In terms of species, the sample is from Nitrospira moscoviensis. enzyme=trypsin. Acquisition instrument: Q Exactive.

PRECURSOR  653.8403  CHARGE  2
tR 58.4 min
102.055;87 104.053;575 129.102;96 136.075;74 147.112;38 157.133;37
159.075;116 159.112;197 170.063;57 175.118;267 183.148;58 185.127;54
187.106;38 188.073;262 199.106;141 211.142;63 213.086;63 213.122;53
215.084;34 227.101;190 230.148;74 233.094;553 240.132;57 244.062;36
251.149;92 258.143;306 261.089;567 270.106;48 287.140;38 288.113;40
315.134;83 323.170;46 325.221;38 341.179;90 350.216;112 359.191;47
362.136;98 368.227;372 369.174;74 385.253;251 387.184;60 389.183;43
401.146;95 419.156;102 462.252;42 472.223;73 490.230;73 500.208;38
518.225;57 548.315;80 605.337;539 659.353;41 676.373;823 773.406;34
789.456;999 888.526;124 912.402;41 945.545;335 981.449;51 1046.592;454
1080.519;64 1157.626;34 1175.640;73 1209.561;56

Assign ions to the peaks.
102.055 is imm(E) | 104.053 is imm(M) | 136.075 is imm(Y) | 157.133 is internal-IA-CO | 159.075 is internal-TG | 175.118 is y1 | 183.148 is internal-PL-CO | 185.127 is internal-IA | 211.142 is internal-PL | 233.094 is a2 | 240.132 is internal-TGV-H2O | 258.143 is internal-TGV | 261.089 is b2 | 362.136 is b3 | 368.227 is y3-NH3 | 385.253 is y3 | 387.184 is internal-ETGV | 401.146 is b4-H2O | 419.156 is b4 | 490.230 is a5 | 518.225 is b5 | 548.315 is y4 | 605.337 is y5 | 659.353 is y6-NH3 | 676.373 is y6 | 789.456 is y7 | 888.526 is y8 | 945.545 is y9 | 1046.592 is y10 | 1157.626 is y11-H2O | 1175.640 is y11

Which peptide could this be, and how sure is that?
1. METGVIAGYPLR, probability 0.99

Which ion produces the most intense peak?
For m/z 789.456, the assignment is y7: the last 7 residues (IAGYPLR), charge 1+.

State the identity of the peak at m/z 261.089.
Peak at m/z 261.089, assigned b2: the first 2 residues (ME), charge 1+.

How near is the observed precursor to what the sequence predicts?
Calculation gives m/z 653.8448, hence an error of -6.9 ppm.